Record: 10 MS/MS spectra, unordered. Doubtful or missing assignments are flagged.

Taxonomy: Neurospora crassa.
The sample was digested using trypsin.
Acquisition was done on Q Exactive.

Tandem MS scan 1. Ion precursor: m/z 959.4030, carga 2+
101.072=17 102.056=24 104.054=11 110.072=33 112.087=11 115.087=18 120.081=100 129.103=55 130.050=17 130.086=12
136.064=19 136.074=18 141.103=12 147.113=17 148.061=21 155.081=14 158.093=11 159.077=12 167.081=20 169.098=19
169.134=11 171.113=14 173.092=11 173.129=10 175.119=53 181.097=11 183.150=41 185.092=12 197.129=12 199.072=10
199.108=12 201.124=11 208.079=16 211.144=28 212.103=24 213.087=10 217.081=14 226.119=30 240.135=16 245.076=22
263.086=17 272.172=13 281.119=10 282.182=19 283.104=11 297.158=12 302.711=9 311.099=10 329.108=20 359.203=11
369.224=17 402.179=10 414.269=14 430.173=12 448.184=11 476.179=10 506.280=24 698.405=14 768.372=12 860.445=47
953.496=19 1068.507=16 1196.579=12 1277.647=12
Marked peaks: y1 (175.12); y4 (506.28); y6 (768.37); y8 (953.50); y9 (1068.51); y10 (1196.58); y1-17 (158.09); b4-98 (329.11); b5-98 (476.18); FQDG internal (448.18); Q immonium (101.07); M immonium (104.05); R-17 immonium (112.09); F immonium (120.08)
Proposed sequence: S(ph)GSDFFQDGKFDTVMR at M+1
Chance of being right: 0.75
Runners-up: SGS(ph)DFFQDGKFDTVMR at M+1 - 0.20
Too few site-determining ions to place the modification firmly.
Protein: NACHT domain-containing protein (NCU08565, Q7SB29) | Taxon: Neurospora crassa | Neutral mass: 1916.791 Da (M+1 peak)

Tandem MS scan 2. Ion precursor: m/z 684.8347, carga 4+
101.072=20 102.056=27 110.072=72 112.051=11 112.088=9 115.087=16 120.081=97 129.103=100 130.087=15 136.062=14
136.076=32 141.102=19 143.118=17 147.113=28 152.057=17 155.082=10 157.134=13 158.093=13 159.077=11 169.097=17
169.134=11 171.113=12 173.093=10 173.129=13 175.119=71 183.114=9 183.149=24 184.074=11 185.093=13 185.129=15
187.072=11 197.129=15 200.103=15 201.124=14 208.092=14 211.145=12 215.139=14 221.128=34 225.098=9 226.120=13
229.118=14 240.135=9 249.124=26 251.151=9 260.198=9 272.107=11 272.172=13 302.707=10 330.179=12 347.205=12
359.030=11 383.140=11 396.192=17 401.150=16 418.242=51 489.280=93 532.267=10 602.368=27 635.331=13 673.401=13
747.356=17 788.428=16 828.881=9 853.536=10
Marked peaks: y1 (175.12); y3 (347.21); y4 (418.24); y5 (489.28); y6 (602.37); y7 (673.40); y8 (788.43); b2 (249.12); b3 (396.19); y1-17 (158.09); y3-17 (330.18); a2 (221.13); AT-18 internal (155.08); AL-28 internal (157.13); DA-28 internal (159.08); AT internal (173.09); AL internal (185.13); DA internal (187.07); LT-18 internal (197.13); LD-28 internal (201.12); LT internal (215.14); LD internal (229.12); HL internal (251.15); Q immonium (101.07); E immonium (102.06); H immonium (110.07); R-17 immonium (112.09); F immonium (120.08)
Proposed sequence: TFFMKS(ph)QTHLTTTTELDALAATAR at M+1
Chance of being right: 0.25
Runners-up: TFFMKSQTHLT(ph)TTTELDALAATAR at M+1 - 0.15; TFFMKSQT(ph)HLTTTTELDALAATAR at M+1 - 0.15; TFFMKSQTHLTT(ph)TTELDALAATAR at M+1 - 0.10; something unlisted - 0.35
Too few site-determining ions to place the modification firmly.
Neutral mass: 2735.310 Da (M+1 peak)

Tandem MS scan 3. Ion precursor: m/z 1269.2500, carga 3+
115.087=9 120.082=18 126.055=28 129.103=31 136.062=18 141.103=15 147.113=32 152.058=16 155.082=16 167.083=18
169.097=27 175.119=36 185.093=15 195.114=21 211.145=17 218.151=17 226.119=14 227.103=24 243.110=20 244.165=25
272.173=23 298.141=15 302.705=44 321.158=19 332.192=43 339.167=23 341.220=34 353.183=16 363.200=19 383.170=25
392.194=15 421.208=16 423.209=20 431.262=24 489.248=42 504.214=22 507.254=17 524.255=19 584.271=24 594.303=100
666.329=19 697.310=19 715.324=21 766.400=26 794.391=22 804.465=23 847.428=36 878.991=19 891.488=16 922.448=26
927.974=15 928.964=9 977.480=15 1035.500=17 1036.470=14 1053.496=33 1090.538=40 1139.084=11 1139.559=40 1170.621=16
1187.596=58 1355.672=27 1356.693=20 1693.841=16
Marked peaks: y1 (147.11); y2 (218.15); y3 (332.19); y4 (431.26); y7 (804.47); y8 (891.49); y1-18 (129.10)
Proposed sequence: SAVPPPM(ox)TAAQQMPPPQSPEMAS(ph)GAVEESPLYVNAK at M+2
Chance of being right: 0.20
Runners-up: SAVPPPM(ox)TAAQQMPPPQS(ph)PEMASGAVEESPLYVNAK at M+2 - 0.15; SAVPPPM(ox)TAAQQMPPPQSPEMASGAVEES(ph)PLYVNAK at M+2 - 0.05; SAVPPPMT(ph)AAQQM(ox)PPPQSPEMASGAVEESPLYVNAK at M+2 - 0.05; something unlisted - 0.55
Too few site-determining ions to place the modification firmly.
Neutral mass: 3804.728 Da (M+2 peak)

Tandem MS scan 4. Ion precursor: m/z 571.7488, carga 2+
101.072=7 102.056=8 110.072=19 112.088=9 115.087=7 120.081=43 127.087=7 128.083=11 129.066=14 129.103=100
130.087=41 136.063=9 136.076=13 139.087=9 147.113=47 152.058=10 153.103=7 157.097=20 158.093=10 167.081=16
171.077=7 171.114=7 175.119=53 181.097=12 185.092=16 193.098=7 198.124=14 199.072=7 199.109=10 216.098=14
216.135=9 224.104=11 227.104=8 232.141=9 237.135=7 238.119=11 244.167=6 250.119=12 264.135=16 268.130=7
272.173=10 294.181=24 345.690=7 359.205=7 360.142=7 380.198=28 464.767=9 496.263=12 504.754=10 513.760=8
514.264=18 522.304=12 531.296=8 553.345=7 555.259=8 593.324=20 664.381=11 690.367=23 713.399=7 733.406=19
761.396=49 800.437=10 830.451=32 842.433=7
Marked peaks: y1 (175.12); y2 (272.17); y3 (359.21); y4 (496.26); y5 (593.32); y6 (690.37); y6^2+ (345.69); b2 (185.09); y1-17 (158.09); y7-98^2+ (380.20); b2-18 (167.08); b3-18 (268.13); a2 (157.10); H immonium (110.07); R-17 immonium (112.09)
Proposed sequence: SPTS(ph)PPHSPR
Chance of being right: 0.85
Runners-up: something unlisted - 0.15
Intensity explained: 26% | Protein: Uncharacterized protein (NCU09370, V5IQW5) | Taxon: Neurospora crassa | Neutral mass: 1141.483 Da | Order not fixed by the main ion series: S1-P2, T3-S4

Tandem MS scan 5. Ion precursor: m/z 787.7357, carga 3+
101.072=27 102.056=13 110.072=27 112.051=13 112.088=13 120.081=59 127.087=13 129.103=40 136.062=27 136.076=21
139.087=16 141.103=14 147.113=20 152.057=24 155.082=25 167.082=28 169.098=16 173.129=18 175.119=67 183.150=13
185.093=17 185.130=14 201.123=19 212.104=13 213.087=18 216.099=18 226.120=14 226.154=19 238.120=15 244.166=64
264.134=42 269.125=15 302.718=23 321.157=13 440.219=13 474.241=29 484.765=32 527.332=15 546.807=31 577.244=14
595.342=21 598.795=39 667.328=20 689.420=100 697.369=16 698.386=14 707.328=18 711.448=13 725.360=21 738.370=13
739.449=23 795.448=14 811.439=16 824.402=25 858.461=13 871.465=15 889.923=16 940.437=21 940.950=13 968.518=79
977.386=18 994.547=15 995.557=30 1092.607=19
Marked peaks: y1 (147.11); y2 (244.17); y10 (871.47); y11 (968.52); y11^2+ (484.77); b2 (201.12); y1-18 (129.10); y2-18 (226.15); a2 (173.13); Q immonium (101.07); E immonium (102.06)
Proposed sequence: LSQS(ph)PSVESIIAVPGNGGTAGLPK at M+2
Chance of being right: 0.40
Runners-up: something unlisted - 0.60
Neutral mass: 2360.185 Da (M+2 peak)

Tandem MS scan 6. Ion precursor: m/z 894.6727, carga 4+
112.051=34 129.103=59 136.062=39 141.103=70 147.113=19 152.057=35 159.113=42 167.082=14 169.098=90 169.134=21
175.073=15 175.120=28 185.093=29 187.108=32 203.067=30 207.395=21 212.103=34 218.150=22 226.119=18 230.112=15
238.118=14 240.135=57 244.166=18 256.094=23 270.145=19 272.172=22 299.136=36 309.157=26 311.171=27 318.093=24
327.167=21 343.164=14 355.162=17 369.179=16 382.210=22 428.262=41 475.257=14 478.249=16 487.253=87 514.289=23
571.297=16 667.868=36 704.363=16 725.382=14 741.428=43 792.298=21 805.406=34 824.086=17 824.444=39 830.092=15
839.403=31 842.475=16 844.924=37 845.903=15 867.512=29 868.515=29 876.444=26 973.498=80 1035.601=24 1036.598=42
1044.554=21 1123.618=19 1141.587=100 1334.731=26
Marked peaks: y1 (147.11); y2 (218.15); y5 (475.26); y7 (704.36); y8 (805.41); y9 (876.44); y10 (973.50); y10^2+ (487.25); y12 (1141.59); y12^2+ (571.30); b2 (203.07); b3 (318.09); b8 (792.30); y1-18 (129.10); y10-18^2+ (478.25); a2 (175.07); APA internal (240.14); TPA internal (270.15); APAA internal (311.17); PAAE internal (369.18); PAAAA internal (382.21)
Proposed sequence: SDDSTTNAPAAAAAS(ph)PTPAAEKEVVPAPATTQAGEAK at M+2
Chance of being right: 0.55
Runners-up: SDDSTTNAPAAAAASPT(ph)PAAEKEVVPAPATTQAGEAK at M+2 - 0.30; something unlisted - 0.15
Too few site-determining ions to place the modification firmly.
Protein: PWWP domain-containing protein (crf4-3, Q7SH45) | Taxon: Neurospora crassa | Neutral mass: 3574.662 Da (M+2 peak)

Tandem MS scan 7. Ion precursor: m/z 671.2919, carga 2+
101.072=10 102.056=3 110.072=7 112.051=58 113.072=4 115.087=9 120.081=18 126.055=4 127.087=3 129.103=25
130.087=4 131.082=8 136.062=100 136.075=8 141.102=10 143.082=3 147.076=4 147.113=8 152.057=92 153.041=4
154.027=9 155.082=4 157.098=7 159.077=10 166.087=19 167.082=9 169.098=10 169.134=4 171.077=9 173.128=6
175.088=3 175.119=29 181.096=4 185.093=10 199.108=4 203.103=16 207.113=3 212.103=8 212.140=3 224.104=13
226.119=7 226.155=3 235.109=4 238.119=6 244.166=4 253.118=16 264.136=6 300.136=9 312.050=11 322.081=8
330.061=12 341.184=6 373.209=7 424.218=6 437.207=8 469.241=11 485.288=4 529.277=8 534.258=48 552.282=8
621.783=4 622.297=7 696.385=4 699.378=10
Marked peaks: y1 (166.09); y2 (253.12); y4 (437.21); y5 (534.26); b2 (159.08); y2-18 (235.11); b3-18 (322.08); a2 (131.08); Q immonium (101.07); F immonium (120.08)
Proposed sequence: AST(ph)PDKQPPSSF
Chance of being right: 0.45
Runners-up: something unlisted - 0.55
Neutral mass: 1340.569 Da

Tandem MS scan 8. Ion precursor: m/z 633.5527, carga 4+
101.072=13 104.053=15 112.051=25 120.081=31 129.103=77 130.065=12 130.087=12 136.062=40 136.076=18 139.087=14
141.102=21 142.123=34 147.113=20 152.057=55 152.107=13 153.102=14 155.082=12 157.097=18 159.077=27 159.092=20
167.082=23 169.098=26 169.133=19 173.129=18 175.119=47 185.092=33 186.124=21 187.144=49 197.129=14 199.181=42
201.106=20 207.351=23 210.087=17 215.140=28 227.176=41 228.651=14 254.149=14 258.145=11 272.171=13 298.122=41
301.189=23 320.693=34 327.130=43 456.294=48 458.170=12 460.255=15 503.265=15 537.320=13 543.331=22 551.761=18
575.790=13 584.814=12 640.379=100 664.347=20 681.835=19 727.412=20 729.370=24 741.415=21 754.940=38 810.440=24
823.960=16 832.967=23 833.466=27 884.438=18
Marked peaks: y1 (175.12); y4 (456.29); y4^2+ (228.65); y5 (543.33); y6 (640.38); y6^2+ (320.69); y14^2+ (754.94); b2 (215.14); y16-98^2+ (832.97); b2-18 (197.13); b3-18 (254.15); a2 (187.14); PGYGK internal (503.27); M immonium (104.05); Y immonium (136.08); y16-98^2+ 13C (833.47)
Proposed sequence: LTGTS(ph)PMSS(ph)PIRPGYGKPSPLAR at M+1
Chance of being right: 0.60
Runners-up: LTGTS(ph)PMS(ph)SPIRPGYGKPSPLAR at M+1 - 0.15; LTGT(ph)SPMSS(ph)PIRPGYGKPSPLAR at M+1 - 0.10; something unlisted - 0.15
Too few site-determining ions to place the modification firmly.
Protein: Glucan synthesis regulatory protein (cot-2, P38678) | Taxon: Neurospora crassa | Neutral mass: 2530.182 Da (M+1 peak)

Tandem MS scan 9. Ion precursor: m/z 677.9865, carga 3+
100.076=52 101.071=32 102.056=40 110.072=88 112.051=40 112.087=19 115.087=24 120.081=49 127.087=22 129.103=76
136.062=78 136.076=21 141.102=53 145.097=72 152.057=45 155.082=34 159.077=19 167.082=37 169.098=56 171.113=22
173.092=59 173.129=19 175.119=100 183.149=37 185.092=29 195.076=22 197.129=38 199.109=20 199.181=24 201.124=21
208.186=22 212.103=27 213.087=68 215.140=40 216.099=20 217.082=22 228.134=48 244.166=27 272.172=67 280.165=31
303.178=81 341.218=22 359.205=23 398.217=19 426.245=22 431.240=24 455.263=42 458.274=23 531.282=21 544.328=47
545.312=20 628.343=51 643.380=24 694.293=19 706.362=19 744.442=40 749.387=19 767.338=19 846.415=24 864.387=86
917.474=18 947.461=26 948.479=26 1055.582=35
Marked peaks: y1 (175.12); y3 (359.21); y4 (458.27); b2 (173.09); b6 (694.29); b2-18 (155.08); b4-98 (398.22); a2 (145.10); Q immonium (101.07); H immonium (110.07); R-17 immonium (112.09)
Proposed sequence: TAS(ph)RPTAPQHSSSAGGVPSR at M+1
Chance of being right: 0.30
Runners-up: RTSVST(ph)IETLPAYDDQR - 0.20; TASRPT(ph)APQHSSSAGGVPSR at M+1 - 0.05; something unlisted - 0.45
Neutral mass: 2030.938 Da (M+1 peak)

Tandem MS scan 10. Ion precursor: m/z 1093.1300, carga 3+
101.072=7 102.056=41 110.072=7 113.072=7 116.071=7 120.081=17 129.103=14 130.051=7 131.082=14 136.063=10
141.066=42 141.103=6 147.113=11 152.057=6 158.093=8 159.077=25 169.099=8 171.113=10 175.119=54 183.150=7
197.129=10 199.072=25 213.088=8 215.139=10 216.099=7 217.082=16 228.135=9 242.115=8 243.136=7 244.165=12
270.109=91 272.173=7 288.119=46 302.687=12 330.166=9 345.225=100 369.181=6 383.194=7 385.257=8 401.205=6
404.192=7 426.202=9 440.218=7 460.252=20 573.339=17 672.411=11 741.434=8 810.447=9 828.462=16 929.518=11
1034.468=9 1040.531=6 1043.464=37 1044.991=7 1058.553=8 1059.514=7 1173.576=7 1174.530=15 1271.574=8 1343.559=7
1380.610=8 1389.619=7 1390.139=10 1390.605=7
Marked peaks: y1 (175.12); y3 (345.23); y4 (460.25); y5 (573.34); y6 (672.41); b2 (159.08); b3 (288.12); b4 (401.21); b13 (1271.57); y1-17 (158.09); y7-98 (741.43); y8-98 (828.46); y9-98 (929.52); y10-98 (1058.55); y11-98 (1173.58); y26-98^2+ (1389.62); b2-18 (141.07); b3-18 (270.11); b4-18 (383.19); b5-18 (440.22); a2 (131.08); LG internal (171.11); SE-18 internal (199.07); PD internal (213.09); EL-28 internal (215.14); SE internal (217.08); LGG internal (228.14); EL internal (243.14); SEL internal (330.17); Q immonium (101.07); E immonium (102.06); F immonium (120.08)
Proposed sequence: ASELGGSETPDRAQNDDFDDETSS(ph)VIDGLR at M+1
Chance of being right: 0.45
Runners-up: ASELGGSETPDRAQN(deam)DDFDDETSS(ph)VIDGLR - 0.20; ASELGGSETPDRAQNDDFDDETS(ph)SVIDGLR at M+1 - 0.20; something unlisted - 0.15
Protein: Vacuolar assembly protein (NCU05902, Q7S403) | Taxon: Neurospora crassa | Neutral mass: 3276.368 Da (M+1 peak)